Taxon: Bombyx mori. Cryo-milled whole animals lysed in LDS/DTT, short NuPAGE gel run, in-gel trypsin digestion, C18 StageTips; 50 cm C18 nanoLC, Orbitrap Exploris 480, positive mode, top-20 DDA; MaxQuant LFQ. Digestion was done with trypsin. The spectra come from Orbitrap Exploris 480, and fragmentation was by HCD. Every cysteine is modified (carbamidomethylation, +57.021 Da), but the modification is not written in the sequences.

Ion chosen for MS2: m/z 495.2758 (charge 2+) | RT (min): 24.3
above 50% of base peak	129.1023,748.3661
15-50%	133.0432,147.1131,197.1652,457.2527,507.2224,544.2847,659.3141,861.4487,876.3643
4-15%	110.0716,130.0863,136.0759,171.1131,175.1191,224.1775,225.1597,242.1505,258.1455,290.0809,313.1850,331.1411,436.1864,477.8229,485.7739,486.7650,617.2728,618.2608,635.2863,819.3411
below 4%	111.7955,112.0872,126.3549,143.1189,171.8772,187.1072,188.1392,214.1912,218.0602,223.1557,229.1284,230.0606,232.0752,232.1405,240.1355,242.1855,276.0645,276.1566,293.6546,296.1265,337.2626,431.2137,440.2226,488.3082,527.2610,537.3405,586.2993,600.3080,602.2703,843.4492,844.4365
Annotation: y1 at 147.1131; y2 at 276.1566; y3 at 436.1864; y4 at 507.2224; y5 at 635.2863; y6 at 748.3661; y7 at 861.4487; b2 at 242.1855; b7 at 843.4492; y1-H2O at 129.1023; y1-NH3 at 130.0863; y2-H2O at 258.1455; y5-H2O at 617.2728; y5-NH3 at 618.2608; y7-NH3 at 844.4365; b2-H2O at 224.1775; b2-NH3 at 225.1597; b3-H2O at 337.2626; b5-NH3 at 537.3405; a2 at 214.1912; precursor-NH3^2 at 486.7650; LQA internal at 313.1850; imm C(cam) at 133.0432
Candidate: KILQACEK
Confidence: almost certain, 99%
PTMs: only the fixed ones | Formula: C42H76N12O13S | Calculated monoisotopic mass: 988.5376 Da | Mass error: -0.5 ppm | Cleavages seen: 7 of 7 | Measured neutral mass: 988.537 Da